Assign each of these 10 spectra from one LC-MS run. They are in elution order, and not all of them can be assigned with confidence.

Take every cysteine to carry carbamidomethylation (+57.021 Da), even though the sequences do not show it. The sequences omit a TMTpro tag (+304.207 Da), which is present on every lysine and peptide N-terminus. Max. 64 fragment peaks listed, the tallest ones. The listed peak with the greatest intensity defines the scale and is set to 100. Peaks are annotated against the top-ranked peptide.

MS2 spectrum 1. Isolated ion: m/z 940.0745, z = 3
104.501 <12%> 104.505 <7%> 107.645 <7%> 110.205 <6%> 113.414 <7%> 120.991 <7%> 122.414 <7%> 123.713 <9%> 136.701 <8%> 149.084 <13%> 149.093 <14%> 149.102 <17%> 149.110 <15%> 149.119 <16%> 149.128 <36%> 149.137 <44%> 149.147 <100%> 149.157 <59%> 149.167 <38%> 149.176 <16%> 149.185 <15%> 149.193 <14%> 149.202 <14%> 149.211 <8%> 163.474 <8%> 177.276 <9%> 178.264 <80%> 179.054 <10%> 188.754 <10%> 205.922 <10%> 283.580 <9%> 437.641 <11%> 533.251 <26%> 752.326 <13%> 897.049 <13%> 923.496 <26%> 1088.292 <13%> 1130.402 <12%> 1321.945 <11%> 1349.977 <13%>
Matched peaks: none
Best hit: no confident match

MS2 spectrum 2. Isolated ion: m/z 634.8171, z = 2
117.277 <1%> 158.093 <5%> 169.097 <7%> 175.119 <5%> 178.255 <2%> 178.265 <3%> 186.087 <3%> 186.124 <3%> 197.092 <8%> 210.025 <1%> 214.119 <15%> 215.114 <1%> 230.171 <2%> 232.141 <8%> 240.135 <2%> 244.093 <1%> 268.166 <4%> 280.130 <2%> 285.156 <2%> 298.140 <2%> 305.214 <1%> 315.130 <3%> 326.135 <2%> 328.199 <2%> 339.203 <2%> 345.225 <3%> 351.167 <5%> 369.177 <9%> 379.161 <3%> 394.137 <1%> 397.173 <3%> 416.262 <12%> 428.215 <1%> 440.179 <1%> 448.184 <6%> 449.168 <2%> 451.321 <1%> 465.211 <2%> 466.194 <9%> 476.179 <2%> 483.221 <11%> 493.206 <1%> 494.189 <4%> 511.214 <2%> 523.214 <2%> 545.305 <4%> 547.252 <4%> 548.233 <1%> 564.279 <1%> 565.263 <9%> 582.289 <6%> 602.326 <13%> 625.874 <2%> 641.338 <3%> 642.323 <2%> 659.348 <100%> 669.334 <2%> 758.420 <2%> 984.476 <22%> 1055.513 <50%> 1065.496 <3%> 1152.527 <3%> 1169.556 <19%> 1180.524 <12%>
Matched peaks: none
Best hit: unknown

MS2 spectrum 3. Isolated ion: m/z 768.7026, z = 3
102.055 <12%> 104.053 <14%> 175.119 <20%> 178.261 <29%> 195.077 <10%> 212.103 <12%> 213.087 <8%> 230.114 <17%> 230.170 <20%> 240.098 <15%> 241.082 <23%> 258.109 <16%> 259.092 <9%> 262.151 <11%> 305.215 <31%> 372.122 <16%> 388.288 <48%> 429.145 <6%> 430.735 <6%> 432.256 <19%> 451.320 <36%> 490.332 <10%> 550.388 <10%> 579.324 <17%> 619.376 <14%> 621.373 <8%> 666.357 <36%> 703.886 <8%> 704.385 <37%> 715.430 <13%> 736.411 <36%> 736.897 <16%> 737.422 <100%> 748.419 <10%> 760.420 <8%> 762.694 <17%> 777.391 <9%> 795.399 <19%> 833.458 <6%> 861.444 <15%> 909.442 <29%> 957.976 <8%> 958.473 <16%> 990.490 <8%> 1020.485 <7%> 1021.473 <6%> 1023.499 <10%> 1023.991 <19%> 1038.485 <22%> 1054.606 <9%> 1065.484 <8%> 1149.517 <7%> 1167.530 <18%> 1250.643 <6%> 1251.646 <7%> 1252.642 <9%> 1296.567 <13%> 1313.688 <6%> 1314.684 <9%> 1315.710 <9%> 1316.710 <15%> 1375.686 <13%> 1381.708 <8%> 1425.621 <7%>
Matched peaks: none
Best hit: not identified

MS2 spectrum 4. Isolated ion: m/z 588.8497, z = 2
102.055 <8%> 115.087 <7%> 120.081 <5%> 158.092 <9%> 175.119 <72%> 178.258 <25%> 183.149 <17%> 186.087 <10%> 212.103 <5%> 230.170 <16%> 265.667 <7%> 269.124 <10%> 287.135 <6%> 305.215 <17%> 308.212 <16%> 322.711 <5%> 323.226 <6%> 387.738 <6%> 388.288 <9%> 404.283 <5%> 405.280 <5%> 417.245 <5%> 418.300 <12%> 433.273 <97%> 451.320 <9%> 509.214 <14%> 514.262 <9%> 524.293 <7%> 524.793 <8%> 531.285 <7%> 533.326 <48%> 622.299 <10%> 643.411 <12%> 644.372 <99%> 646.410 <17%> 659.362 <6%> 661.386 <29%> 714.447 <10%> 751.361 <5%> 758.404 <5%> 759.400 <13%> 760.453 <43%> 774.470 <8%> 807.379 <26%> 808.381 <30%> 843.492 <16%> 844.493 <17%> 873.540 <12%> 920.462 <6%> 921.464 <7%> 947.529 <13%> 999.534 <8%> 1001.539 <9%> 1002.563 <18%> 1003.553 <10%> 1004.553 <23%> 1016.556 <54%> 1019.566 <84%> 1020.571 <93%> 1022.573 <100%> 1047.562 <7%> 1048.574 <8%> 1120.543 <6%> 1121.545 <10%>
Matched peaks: [(175.12, "y1"), (417.25, "y3"), (531.29, "y4"), (644.37, "y5"), (759.40, "y6"), (418.30, "b1"), (533.33, "b2"), (646.41, "b3"), (760.45, "b4"), (873.54, "b5"), (158.09, "y1-17"), (287.14, "y2-17"), (514.26, "y4-17"), (102.06, "immonium E"), (305.22, "cleaved tag")]
Best hit: LDINLER
Conf.: fairly confident, 90%
Molecular formula: C45[13C]7H90N12[15N]2O16 | Calculated monoisotopic mass: 1175.6835 Da | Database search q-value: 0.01 | Order not shown by the fragments: none
Probable second peptide in the scan: QPIAEIGQICSSR (3+, m/z 588.32): y4 509.21, y5 622.30, b3 643.41, b4 714.45, y7 807.38, b5 843.49, y8 920.46, y10 1120.54

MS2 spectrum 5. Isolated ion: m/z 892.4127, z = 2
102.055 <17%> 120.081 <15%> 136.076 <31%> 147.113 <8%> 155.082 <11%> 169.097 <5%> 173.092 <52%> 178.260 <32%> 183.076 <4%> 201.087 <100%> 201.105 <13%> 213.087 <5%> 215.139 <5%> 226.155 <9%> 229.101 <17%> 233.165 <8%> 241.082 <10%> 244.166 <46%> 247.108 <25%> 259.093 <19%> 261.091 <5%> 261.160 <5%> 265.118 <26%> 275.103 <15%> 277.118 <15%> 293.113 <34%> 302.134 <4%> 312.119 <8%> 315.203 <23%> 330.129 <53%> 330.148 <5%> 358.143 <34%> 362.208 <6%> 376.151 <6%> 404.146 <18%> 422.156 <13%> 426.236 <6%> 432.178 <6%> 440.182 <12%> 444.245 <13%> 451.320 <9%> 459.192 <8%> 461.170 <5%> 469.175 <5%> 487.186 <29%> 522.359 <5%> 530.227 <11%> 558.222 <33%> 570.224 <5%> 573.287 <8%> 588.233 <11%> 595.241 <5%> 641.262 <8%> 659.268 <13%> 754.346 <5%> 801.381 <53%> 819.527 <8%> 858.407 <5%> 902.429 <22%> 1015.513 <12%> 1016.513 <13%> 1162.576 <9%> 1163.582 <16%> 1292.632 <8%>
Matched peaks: none
Best hit: unidentified

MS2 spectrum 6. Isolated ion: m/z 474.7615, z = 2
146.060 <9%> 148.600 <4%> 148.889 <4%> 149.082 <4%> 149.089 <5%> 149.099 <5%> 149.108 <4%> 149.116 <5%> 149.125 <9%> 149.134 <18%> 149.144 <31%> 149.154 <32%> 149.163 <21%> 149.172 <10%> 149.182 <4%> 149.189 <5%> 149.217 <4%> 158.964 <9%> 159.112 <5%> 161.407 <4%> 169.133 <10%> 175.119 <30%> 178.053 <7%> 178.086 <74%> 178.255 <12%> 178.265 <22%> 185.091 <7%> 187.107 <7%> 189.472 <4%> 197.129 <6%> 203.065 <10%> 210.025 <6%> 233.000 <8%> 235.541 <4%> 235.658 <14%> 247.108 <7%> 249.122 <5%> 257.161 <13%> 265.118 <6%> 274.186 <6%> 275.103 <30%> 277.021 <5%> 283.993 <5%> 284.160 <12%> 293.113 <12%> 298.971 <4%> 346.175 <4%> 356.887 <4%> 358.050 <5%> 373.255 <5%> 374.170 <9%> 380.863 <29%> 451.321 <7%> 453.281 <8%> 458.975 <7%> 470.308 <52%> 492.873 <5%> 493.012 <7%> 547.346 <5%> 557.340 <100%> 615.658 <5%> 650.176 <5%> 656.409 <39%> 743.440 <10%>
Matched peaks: none
Best hit: none found

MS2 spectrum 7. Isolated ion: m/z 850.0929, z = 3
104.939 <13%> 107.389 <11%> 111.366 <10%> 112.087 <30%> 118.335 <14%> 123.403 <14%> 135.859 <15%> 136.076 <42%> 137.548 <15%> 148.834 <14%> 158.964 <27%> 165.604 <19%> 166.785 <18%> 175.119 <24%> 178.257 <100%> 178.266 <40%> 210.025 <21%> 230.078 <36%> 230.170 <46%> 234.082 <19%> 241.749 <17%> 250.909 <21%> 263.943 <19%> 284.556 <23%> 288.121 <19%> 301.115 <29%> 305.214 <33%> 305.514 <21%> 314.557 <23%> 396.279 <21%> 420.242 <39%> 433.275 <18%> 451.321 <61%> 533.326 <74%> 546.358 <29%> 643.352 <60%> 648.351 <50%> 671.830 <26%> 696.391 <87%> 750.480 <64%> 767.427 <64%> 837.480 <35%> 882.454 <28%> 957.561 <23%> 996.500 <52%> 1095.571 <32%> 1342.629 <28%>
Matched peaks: none
Best hit: unassigned

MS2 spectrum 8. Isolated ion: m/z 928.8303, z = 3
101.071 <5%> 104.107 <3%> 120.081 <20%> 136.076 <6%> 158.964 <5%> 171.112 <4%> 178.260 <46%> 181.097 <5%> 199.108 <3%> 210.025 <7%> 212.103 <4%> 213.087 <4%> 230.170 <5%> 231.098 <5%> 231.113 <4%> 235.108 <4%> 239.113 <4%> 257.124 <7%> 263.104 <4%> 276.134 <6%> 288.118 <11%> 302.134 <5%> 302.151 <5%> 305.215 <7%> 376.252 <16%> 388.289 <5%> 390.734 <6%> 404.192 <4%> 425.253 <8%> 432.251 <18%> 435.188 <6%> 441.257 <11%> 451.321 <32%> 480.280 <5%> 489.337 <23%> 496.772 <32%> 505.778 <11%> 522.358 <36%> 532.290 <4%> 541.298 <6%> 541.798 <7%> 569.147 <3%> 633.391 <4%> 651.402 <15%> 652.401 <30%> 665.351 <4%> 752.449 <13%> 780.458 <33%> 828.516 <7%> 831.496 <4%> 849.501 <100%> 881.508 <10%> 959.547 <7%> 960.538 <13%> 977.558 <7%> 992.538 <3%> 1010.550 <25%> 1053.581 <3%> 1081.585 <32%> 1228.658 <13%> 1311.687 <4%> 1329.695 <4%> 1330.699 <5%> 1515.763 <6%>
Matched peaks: none
Best hit: unassigned

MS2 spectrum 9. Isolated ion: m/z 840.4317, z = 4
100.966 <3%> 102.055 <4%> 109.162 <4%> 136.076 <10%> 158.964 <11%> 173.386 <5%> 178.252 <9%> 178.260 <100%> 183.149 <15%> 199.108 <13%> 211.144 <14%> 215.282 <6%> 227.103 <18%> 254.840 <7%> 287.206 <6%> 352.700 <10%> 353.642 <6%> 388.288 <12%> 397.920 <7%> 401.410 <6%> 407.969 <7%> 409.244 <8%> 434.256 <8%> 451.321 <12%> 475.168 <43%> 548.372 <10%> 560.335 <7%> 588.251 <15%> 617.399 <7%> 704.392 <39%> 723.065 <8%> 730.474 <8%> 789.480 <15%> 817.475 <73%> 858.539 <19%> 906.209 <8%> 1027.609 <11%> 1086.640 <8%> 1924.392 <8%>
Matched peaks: [(475.17, "y4"), (588.25, "y5"), (434.26, "b1"), (704.39, "b4"), (817.48, "b5"), (1027.61, "b7"), (789.48, "a5"), (617.40, "internal PSK"), (730.47, "internal PSKI"), (858.54, "internal PSKIQ"), (102.06, "immonium E"), (136.08, "immonium Y")]
Best hit: EVNGLPIMESNYFDPSKIQLPEDD
Conf.: fairly confident, 90%
Molecular formula: C137[13C]14H234N30[15N]4O49S | Calculated monoisotopic mass: 3357.6936 Da | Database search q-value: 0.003 | Order not shown by the fragments: V2-G4, P6-I7, M8-Q19, P21-D24

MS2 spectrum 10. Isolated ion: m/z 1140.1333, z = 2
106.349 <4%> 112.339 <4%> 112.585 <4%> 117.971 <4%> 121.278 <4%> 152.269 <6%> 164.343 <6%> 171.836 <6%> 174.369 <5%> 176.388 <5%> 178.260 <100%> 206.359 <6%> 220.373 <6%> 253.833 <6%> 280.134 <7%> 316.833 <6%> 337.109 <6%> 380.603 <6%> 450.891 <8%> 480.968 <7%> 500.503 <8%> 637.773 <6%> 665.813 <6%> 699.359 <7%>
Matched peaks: none
Best hit: no reliable match

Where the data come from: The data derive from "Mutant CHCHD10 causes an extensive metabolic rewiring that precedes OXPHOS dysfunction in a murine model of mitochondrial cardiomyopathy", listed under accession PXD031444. The sample was sourced from Mus musculus. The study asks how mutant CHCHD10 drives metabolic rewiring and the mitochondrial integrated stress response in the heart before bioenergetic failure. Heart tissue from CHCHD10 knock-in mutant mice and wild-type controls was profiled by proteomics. Sample conditions: material: heart. The proteins were cleaved with trypsin. Tandem mass spectra were obtained on Orbitrap Fusion Lumos by means of HCD fragmentation.